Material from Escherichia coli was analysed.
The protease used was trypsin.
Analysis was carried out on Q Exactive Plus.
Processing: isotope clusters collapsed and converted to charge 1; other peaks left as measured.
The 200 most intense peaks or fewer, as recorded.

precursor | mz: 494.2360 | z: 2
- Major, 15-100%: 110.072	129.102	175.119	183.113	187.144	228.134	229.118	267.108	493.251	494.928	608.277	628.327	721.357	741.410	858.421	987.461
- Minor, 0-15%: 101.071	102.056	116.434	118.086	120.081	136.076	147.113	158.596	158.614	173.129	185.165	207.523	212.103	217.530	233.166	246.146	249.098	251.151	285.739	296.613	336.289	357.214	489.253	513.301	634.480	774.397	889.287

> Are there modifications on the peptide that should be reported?
Modified: yes (acetylation on the N-terminus).

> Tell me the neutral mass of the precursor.
Evaluating 2 × (m/z − 1.00728) gives 986.457 Da.

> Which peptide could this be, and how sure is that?
[Acetyl]-SHLDNGFR
Chance of being right: 0.95
Alternative assignments: n/a

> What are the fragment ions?
987.461 precursor, 110.072 Imm-H, 721.357 y6, 608.277 y5, 858.421 y7, 267.108 b2, 229.118 internal LD, 175.119 y1, 249.098 b2-H2O, 120.081 Imm-F, 251.151 internal HL, 102.056 a1